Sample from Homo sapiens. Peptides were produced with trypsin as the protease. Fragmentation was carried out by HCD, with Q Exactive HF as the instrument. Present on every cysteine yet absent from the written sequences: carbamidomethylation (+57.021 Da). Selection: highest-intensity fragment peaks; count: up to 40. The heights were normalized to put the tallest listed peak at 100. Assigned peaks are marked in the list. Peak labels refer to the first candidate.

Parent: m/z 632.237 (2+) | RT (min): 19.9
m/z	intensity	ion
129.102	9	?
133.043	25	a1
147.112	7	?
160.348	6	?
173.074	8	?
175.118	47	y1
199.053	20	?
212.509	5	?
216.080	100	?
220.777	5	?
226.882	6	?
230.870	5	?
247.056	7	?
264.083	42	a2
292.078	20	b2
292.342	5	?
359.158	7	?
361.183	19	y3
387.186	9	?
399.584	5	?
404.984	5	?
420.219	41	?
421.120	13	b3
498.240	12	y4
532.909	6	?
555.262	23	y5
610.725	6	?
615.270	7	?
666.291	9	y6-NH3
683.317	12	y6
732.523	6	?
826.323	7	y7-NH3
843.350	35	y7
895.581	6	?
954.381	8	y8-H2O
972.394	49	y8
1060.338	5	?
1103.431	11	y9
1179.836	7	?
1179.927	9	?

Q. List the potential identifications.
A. CMECQGHGER
Match probability: 99%

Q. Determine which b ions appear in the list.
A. b2 and b3.

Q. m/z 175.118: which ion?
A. Assignment for m/z 175.118: y1, i.e. the last residue (R), charge 1+.